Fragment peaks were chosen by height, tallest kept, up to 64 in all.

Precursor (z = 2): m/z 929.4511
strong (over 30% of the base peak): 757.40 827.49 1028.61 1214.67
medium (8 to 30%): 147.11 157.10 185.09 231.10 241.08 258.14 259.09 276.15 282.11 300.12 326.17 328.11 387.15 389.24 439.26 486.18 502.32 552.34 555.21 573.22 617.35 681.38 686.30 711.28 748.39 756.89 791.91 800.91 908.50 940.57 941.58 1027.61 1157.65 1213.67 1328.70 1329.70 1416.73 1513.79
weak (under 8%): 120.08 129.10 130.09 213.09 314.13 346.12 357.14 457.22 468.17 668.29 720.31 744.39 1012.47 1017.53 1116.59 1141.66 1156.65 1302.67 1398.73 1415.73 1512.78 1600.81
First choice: EESPSDGESLPLDLLEK (confidence 99%)
Modified residues: none; Calculated monoisotopic mass: 1856.8891 Da; Backbone bonds with an ion: 14 of 16; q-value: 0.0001; Source protein: Cyanobacterial aminoacyl-tRNA synthetase CAAD domain-containing protein (KIW84_023003, A0A9D4YDW2); Position in protein: 179-195; Protein's organism: Pisum sativum; Neutral mass: 1856.888 Da; Residues the ladder does not order: P11-L12
Fragment matches:
| m/z | ion |
|---|---|
| 129.10 | y1-H2O |
| 130.09 | y1-NH3 |
| 147.11 | y1 |
| 231.10 | a2 |
| 241.08 | b2-H2O |
| 258.14 | y2-H2O |
| 259.09 | b2 |
| 276.15 | y2 |
| 282.11 | internal PSD-H2O |
| 300.12 | internal PSD |
| 314.13 | internal ESP |
| 326.17 | internal PLD |
| 328.11 | b3-H2O |
| 346.12 | b3 |
| 357.14 | internal PSDG |
| 387.15 | internal SPSD |
| 389.24 | y3 |
| 439.26 | internal LPLD |
| 486.18 | internal PSDGE |
| 502.32 | y4 |
| 552.34 | internal PLDLL |
| 573.22 | internal PSDGES |
| 617.35 | y5 |
| 681.38 | internal PLDLLE |
| 756.89 | y14++ |
| 827.49 | y7 |
| 940.57 | y8 |
| 1027.61 | y9 |
| 1156.65 | y10 |
| 1213.67 | y11 |
| 1328.70 | y12 |
| 1415.73 | y13 |
| 1512.78 | y14 |

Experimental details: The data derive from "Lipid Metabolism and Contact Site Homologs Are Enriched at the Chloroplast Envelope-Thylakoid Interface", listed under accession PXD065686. Derived from Lathyrus oleraceus. Recorded for this sample: material: chloroplast membrane fraction; extract: sucrose gradient membrane fraction, in-gel tryptic digest. For digestion, trypsin was used. Run on Orbitrap Eclipse.